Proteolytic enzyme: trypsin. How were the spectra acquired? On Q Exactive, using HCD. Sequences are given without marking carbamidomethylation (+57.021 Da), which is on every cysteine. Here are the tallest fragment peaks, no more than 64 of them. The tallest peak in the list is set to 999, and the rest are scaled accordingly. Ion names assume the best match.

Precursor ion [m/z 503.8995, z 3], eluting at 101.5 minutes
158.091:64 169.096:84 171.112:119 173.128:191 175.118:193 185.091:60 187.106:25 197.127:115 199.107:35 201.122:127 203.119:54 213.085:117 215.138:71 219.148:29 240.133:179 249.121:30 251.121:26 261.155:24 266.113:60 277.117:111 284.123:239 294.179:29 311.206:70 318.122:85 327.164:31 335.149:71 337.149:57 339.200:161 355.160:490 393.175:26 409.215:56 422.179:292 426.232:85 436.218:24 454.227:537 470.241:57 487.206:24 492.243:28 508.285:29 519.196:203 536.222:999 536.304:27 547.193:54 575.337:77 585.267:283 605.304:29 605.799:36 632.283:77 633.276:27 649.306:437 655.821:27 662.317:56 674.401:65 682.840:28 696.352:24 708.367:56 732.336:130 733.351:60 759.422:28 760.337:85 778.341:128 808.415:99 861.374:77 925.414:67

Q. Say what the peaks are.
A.
| m/z | ion |
|---|---|
| 175.118 | y_1 |
| 335.149 | y_2 |
| 422.179 | y_3 |
| 536.222 | y_4 |
| 649.306 | y_5 |
| 778.341 | y_6 |
| 925.414 | y_7 |
| 213.085 | b_2 |
| 284.123 | b_3 |
| 355.160 | b_4 |
| 454.227 | b_5 |
| 585.267 | b_6 |
| 732.336 | b_7 |
| 861.374 | b_8 |
| 158.091 | y_1-NH3 |
| 318.122 | y_2-NH3 |
| 519.196 | y_4-NH3 |
| 632.283 | y_5-NH3 |
| 760.337 | y_6-H2O |
| 266.113 | b_3-H2O |
| 337.149 | b_4-H2O |
| 436.218 | b_5-H2O |
| 185.091 | a_2 |
| 327.164 | a_4 |
| 426.232 | a_5 |
| 169.096 | internal-PA |
| 171.112 | internal-AV |
| 240.133 | internal-PAA |
| 249.121 | internal-FE-CO |
| 277.117 | internal-FE |
| 339.200 | internal-PAAV |
| 470.241 | internal-PAAVM |

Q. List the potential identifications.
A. DPAAVMFEINSCR
Est. probability: 0.99
Could also be: none found

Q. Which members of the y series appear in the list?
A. y1, y2, y3, y4, y5, y6 and y7.